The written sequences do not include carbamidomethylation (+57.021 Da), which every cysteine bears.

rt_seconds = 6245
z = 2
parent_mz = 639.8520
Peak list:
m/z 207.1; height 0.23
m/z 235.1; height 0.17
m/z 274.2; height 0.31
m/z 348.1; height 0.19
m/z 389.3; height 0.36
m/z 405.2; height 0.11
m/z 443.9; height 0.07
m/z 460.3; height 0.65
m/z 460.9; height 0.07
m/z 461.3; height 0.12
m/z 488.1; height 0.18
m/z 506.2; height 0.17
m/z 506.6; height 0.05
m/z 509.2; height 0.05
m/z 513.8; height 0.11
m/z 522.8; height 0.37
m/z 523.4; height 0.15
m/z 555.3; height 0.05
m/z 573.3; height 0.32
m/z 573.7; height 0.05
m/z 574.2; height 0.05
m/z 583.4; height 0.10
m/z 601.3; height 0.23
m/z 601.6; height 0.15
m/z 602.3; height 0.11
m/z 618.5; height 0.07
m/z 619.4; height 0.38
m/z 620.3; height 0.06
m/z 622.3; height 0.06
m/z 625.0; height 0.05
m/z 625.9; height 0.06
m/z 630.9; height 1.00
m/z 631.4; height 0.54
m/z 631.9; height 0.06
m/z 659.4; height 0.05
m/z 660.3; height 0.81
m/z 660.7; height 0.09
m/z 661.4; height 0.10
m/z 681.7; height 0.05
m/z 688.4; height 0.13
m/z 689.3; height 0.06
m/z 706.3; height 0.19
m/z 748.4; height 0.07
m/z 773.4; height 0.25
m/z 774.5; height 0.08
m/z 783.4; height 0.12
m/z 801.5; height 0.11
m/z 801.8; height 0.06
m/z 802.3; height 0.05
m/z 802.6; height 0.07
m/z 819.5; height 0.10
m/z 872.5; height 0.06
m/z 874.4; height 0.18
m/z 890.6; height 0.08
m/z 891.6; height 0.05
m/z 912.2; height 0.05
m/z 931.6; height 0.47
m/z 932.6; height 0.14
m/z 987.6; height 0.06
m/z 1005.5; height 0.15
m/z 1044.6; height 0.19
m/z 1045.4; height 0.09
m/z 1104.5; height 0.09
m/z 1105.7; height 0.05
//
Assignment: SFLGTLSLADVR (prob. 0.99)
Theoretical neutral mass: 1277.6980 Da
Explained intensity: 75%
Bonds covered: 10 of 11
Organism: Prymnesium parvum
Assignments: 207.1 is a(2), 235.1 is b(2), 274.2 is y(2), 348.1 is b(3), 389.3 is y(3), 405.2 is b(4), 460.3 is y(4), 488.1 is b(5)-H2O, 506.2 is b(5), 513.8 is y(10)-H2O(2+), 522.8 is y(10)(2+), 555.3 is y(5)-H2O, 573.3 is y(5), 601.3 is b(6)-H2O, 619.4 is b(6), 620.3 is b(6)+i, 630.9 is precursor-H2O(2+), 660.3 is y(6), 688.4 is b(7)-H2O, 706.3 is b(7), 773.4 is y(7), 774.5 is y(7)+i, 801.5 is b(8)-H2O, 819.5 is b(8), 872.5 is b(9)-H2O, 874.4 is y(8), 931.6 is y(9), 932.6 is y(9)+i, 987.6 is b(10)-H2O, 1005.5 is b(10), 1044.6 is y(10), 1045.4 is y(10)+i, 1104.5 is b(11), 1105.7 is b(11)+i

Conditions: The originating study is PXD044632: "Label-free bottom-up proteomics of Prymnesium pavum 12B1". In terms of species, the sample is from Prymnesium parvum. The protease here was trypsin. Spectra were acquired by CID fragmentation; the instrument was Orbitrap Fusion. Low-resolution MS/MS; allow 0.5 m/z on fragment masses.